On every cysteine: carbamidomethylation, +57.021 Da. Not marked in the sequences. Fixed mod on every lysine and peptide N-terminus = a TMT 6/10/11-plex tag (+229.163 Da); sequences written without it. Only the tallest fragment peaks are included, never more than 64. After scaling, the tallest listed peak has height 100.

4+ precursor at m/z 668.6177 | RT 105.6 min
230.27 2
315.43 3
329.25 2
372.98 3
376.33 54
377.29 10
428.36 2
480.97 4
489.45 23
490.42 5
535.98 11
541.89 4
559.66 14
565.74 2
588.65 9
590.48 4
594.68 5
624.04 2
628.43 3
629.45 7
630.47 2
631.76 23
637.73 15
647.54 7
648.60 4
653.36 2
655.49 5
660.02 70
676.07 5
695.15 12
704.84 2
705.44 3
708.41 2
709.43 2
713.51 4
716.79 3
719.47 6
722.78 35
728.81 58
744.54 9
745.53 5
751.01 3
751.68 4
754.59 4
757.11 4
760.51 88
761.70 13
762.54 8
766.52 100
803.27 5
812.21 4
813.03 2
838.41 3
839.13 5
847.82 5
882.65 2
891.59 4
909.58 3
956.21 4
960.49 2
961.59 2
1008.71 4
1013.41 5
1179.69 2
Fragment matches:
y1: 376.33
y2: 489.45
y3: 590.48
y4: 647.54
y6: 891.59
b13++: 812.21
b14++: 847.82
b16+++: 637.73
b18+++: 695.15
b19+++: 728.81
b20+++: 766.52
y4-H2O: 629.45
y5-H2O: 744.54
y7-H2O: 960.49
b15-H2O+++: 588.65
y1 13C: 377.29
y2 13C: 490.42
Potential peptides:
1) SLAFHHSQSALLTASEDGTLK | confident
Modified residues: only the fixed ones | Molecular formula: C112[13C]8H193N29[15N]2O37 | Monoisotopic mass: 2670.4383 Da | Precursor error: +1.3 ppm | Intensity explained: 46% | Backbone bonds with an ion: 8 of 20 | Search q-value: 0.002 | Protein match: Striatin-4 (STRN4, Q9NRL3) | Residues: 443-463

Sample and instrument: Origin (species): Homo sapiens. Sample conditions: run type: fraction series; strain: Jurkat; material: cells; health: T-cell acute lymphoblastic leukemia cell line; time: 4 hours; tmt channels: vehicle (DMSO) x3, ALV1 1 µM, ALV2 1 µM; fraction: 19. The protease used was trypsin. Fragmentation was carried out by CID, with Orbitrap Fusion Lumos as the instrument. Fragments were measured at unit resolution, so match them within 0.5 m/z.